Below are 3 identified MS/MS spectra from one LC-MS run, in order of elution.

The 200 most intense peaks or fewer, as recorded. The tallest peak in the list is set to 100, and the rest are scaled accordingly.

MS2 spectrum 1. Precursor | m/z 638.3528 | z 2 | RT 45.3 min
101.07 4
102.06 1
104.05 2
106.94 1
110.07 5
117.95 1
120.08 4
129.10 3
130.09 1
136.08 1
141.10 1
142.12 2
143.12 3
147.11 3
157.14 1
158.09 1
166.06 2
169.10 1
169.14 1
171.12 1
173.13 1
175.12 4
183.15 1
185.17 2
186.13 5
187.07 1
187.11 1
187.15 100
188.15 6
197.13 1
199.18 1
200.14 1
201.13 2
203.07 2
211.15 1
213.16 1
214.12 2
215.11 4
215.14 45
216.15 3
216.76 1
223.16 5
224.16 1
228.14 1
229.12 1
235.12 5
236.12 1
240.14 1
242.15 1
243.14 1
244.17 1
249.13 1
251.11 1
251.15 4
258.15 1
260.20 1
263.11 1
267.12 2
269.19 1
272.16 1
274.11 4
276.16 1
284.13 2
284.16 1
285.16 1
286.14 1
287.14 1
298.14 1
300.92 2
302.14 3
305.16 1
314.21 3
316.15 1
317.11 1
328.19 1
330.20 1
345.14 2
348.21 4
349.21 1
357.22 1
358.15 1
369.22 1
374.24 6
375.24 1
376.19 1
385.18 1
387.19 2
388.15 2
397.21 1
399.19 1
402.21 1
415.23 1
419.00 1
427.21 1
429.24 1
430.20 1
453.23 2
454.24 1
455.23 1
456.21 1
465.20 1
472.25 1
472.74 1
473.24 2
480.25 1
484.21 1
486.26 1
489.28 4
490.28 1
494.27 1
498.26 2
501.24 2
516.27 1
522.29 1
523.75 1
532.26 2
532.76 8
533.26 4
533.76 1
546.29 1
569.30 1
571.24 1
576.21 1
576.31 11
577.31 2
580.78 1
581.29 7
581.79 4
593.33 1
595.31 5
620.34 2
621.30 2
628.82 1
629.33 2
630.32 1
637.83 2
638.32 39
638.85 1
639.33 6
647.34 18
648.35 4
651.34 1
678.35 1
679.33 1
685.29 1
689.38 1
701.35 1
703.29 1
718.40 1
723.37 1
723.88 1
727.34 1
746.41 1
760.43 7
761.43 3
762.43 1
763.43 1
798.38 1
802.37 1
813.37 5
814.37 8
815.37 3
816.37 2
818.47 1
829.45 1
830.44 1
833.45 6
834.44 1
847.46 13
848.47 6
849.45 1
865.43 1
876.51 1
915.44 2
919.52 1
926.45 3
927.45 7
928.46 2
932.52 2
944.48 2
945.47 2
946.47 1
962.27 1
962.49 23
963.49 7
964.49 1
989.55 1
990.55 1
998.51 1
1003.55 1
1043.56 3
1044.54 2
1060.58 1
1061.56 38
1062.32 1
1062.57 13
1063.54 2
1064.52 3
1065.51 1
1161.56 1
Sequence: TIVDSLASDNIK, very strong
Calculated mass: 1274.6718 Da; Precursor mass error: +15.1 ppm
Fragment annotation: [(129.10, "y_1-18"), (130.09, "y_1-17"), (147.11, "y_1"), (173.13, "internal SL-28"), (185.17, "internal IV-28"), (187.15, "a_2"), (188.15, "a_2+i"), (197.13, "b_2-18"), (200.14, "internal NI-28"), (201.13, "internal SL"), (203.07, "internal DS"), (213.16, "internal IV"), (215.14, "b_2"), (216.15, "b_2+i"), (228.14, "internal NI"), (260.20, "y_2"), (272.16, "internal SLA"), (274.11, "internal ASD"), (284.13, "internal VDS-18"), (298.14, "internal DSL-18"), (302.14, "internal VDS"), (314.21, "b_3"), (316.15, "internal DSL"), (317.11, "internal SDN"), (328.19, "internal IVD"), (357.22, "y_3-17"), (374.24, "y_3"), (388.15, "internal ASDN"), (415.23, "y_8-18(2+)"), (429.24, "b_4"), (430.20, "internal SDNI"), (472.25, "y_4-17"), (473.24, "y_9-17(2+)"), (489.28, "y_4"), (490.28, "y_4+i"), (498.26, "b_5-18"), (516.27, "b_5"), (576.31, "y_5"), (577.31, "y_5+i"), (629.33, "y_6-18"), (630.32, "y_6-17"), (647.34, "y_6"), (648.35, "y_6+i"), (760.43, "y_7"), (761.43, "y_7+i"), (829.45, "y_8-18"), (830.44, "y_8-17"), (847.46, "y_8"), (848.47, "y_8+i"), (944.48, "y_9-18"), (945.47, "y_9-17"), (946.47, "y_9-17+i"), (962.49, "y_9"), (963.49, "y_9+i"), (1043.56, "y_10-18"), (1044.54, "y_10-17"), (1061.56, "y_10"), (1062.57, "y_10+i")]
Probable second peptide in the scan: IPHISTGDMFR [z=2] - y_1 175.12, b_2 211.15, b_3 348.21, y_3 453.23, y_7 813.37, y_8 926.45

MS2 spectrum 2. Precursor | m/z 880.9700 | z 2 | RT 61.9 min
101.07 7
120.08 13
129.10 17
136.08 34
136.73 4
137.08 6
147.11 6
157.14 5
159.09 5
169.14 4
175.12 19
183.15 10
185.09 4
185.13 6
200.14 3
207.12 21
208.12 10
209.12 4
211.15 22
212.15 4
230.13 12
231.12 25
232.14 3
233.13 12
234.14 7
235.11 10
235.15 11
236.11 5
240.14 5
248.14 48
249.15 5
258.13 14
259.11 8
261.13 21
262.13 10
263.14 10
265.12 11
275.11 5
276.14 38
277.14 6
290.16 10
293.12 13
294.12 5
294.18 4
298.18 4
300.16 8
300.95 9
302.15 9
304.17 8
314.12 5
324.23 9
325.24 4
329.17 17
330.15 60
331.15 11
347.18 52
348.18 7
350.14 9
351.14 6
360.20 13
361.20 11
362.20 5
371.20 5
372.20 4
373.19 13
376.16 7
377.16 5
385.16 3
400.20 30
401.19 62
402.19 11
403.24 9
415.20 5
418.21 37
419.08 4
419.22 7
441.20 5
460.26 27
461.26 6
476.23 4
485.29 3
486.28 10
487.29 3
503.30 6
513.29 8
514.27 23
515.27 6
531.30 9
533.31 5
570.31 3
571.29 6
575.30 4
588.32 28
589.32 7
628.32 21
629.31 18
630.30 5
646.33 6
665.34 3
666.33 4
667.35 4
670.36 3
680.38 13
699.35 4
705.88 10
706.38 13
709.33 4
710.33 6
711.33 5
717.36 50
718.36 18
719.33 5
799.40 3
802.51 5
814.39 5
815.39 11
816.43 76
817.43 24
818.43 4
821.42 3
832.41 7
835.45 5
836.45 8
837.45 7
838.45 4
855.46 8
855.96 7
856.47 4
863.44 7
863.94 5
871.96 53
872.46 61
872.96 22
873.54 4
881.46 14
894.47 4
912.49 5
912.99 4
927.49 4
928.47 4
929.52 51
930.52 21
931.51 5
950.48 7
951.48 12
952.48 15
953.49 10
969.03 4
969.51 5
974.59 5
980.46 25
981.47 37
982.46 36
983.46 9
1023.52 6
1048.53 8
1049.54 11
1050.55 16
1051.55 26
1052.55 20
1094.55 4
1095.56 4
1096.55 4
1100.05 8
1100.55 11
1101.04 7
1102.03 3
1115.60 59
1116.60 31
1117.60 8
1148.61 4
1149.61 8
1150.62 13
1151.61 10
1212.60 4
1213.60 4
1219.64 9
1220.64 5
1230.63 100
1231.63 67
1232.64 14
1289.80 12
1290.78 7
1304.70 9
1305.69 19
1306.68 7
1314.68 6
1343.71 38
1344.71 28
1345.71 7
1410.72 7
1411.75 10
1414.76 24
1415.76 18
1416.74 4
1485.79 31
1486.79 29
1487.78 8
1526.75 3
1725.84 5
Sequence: QFAAIDWLVEQGVER, strong
Calculated mass: 1759.8893 Da; Precursor mass error: +20.5 ppm; From protein: PF03932 family protein CutC (cutC, A0AAW9JT84)
Fragment annotation: [(101.07, "a_1"), (120.08, "imm. F"), (157.14, "internal AI-28"), (159.09, "imm. W"), (175.12, "y_1"), (185.13, "internal AI"), (248.14, "a_2"), (249.15, "a_2+i"), (258.13, "b_2-18"), (259.11, "b_2-17"), (276.14, "b_2"), (277.14, "b_2+i"), (290.16, "internal FAA"), (300.16, "internal AID"), (304.17, "y_2"), (329.17, "b_3-18"), (330.15, "b_3-17"), (331.15, "b_3-17+i"), (347.18, "b_3"), (348.18, "b_3+i"), (371.20, "internal AAID"), (400.20, "b_4-18"), (401.19, "b_4-17"), (402.19, "b_4-17+i"), (403.24, "y_3"), (415.20, "internal IDW"), (418.21, "b_4"), (419.22, "b_4+i"), (460.26, "y_4"), (461.26, "y_4+i"), (503.30, "a_5"), (513.29, "b_5-18"), (514.27, "b_5-17"), (515.27, "b_5-17+i"), (531.30, "b_5"), (570.31, "y_5-18"), (571.29, "y_5-17"), (588.32, "y_5"), (589.32, "y_5+i"), (628.32, "b_6-18"), (629.31, "b_6-17"), (630.30, "b_6-17+i"), (646.33, "b_6"), (699.35, "y_6-18"), (717.36, "y_6"), (718.36, "y_6+i"), (799.40, "y_7-17"), (814.39, "b_7-18"), (815.39, "b_7-17"), (816.43, "y_7"), (817.43, "y_7+i"), (818.43, "y_7+2i"), (832.41, "b_7"), (871.96, "parent-18(2+)"), (872.46, "parent-18(2+)+i"), (872.96, "parent-18(2+)+2i"), (912.49, "y_8-17"), (927.49, "b_8-18"), (928.47, "b_8-17"), (929.52, "y_8"), (930.52, "y_8+i"), (1115.60, "y_9"), (1116.60, "y_9+i"), (1117.60, "y_9+2i"), (1230.63, "y_10"), (1231.63, "y_10+i"), (1232.64, "y_10+2i"), (1343.71, "y_11"), (1344.71, "y_11+i"), (1345.71, "y_11+2i"), (1414.76, "y_12"), (1415.76, "y_12+i"), (1485.79, "y_13"), (1486.79, "y_13+i")]

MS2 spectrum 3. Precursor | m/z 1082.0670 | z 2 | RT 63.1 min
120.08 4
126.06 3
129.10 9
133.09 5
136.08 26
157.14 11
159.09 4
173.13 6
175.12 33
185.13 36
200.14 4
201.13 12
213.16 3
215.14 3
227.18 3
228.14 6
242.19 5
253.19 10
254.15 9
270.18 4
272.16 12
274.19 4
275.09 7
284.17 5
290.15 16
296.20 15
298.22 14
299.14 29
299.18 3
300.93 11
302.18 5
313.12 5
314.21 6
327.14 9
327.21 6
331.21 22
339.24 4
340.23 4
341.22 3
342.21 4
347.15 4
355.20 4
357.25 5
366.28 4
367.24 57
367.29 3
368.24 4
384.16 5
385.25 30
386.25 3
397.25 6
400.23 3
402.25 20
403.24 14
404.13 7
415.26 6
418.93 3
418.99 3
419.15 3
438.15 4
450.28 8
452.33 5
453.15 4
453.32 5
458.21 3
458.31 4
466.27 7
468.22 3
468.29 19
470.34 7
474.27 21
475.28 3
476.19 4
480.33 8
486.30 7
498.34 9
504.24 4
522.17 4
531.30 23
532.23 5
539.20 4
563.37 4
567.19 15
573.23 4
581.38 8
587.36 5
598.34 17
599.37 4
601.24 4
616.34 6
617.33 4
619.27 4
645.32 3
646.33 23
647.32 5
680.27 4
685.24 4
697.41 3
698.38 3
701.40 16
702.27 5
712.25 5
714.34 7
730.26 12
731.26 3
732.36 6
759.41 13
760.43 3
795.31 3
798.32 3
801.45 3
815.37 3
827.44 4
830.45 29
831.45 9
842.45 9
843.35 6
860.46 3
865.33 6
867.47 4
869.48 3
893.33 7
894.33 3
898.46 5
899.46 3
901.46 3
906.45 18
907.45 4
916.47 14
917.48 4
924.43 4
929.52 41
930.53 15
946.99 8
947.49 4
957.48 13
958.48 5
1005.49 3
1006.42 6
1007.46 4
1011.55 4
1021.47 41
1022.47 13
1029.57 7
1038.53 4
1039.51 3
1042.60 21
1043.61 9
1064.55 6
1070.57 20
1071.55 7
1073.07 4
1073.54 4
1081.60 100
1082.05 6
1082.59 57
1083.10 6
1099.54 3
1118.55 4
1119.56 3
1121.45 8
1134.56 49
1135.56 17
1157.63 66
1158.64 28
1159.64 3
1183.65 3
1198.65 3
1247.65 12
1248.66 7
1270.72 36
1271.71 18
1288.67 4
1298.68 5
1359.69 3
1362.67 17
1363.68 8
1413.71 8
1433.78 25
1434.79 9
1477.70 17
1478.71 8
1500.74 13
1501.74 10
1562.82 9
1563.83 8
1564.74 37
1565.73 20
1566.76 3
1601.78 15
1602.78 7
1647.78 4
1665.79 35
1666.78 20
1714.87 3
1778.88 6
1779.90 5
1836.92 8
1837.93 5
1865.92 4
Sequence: IALSLTSDDILDM(+15.99)LDEAGVR, strong
Calculated mass: 2162.0777 Da; Precursor mass error: +19.3 ppm; From protein: DUF1456 family protein (RAK27_14875, A0AAW9K6V1)
Fragment annotation: [(157.14, "a_2"), (173.13, "internal LS-28"), (175.12, "y_1"), (185.13, "b_2"), (201.13, "internal LS"), (215.14, "internal LT"), (227.18, "internal IL"), (228.14, "internal AGV"), (254.15, "internal ALS-18"), (272.16, "internal ALS"), (274.19, "y_2"), (284.17, "internal SLT-18"), (296.20, "internal LSL-18"), (298.22, "b_3"), (302.18, "internal SLT"), (314.21, "internal LSL"), (331.21, "y_3"), (342.21, "internal DIL"), (357.25, "a_4"), (367.24, "b_4-18"), (368.24, "b_4-18+i"), (385.25, "b_4"), (386.25, "b_4+i"), (402.25, "y_4"), (419.15, "internal TSDD"), (470.34, "a_5"), (480.33, "b_5-18"), (498.34, "b_5"), (531.30, "y_5"), (581.38, "b_6-18"), (646.33, "y_6"), (647.32, "y_6+i"), (759.41, "y_7"), (801.45, "b_8"), (842.45, "y_8-64"), (898.46, "b_9-18"), (899.46, "b_9-18+i"), (906.45, "y_8"), (907.45, "y_8+i"), (916.47, "b_9"), (957.48, "y_9-64"), (958.48, "y_9-64+i"), (1011.55, "b_10-18"), (1021.47, "y_9"), (1022.47, "y_9+i"), (1029.57, "b_10"), (1070.57, "y_10-64"), (1073.07, "parent-18(2+)"), (1073.54, "parent-17(2+)"), (1134.56, "y_10"), (1135.56, "y_10+i"), (1183.65, "y_11-64"), (1247.65, "y_11"), (1248.66, "y_11+i"), (1298.68, "y_12-64"), (1362.67, "y_12"), (1363.68, "y_12+i"), (1413.71, "y_13-64"), (1477.70, "y_13"), (1478.71, "y_13+i"), (1500.74, "y_14-64"), (1501.74, "y_14-64+i"), (1564.74, "y_14"), (1565.73, "y_14+i"), (1601.78, "y_15-64"), (1602.78, "y_15-64+i"), (1647.78, "y_15-18"), (1665.79, "y_15"), (1666.78, "y_15+i"), (1714.87, "y_16-64"), (1778.88, "y_16"), (1779.90, "y_16+i"), (1865.92, "y_17")]
Probable second peptide in the scan: YYGGC(+57.02)EYIDIVENLAIDR [z=2] - y_2 290.15, b_2 327.14, b_3 384.16, y_3 403.24, y_4 474.27, y_5 587.36, y_6 701.40, b_6 730.26, y_7 830.45, b_7 893.33, y_8 929.52, y_9 1042.60, y_10 1157.63, y_11 1270.72, y_12 1433.78

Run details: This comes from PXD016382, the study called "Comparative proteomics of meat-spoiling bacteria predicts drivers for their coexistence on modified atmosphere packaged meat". Sample details: material: bacterial cells; medium: meat simulation medium; time: exponential growth phase. enzyme=trypsin. Tandem mass spectra were obtained on Q Exactive HF-X by means of HCD fragmentation.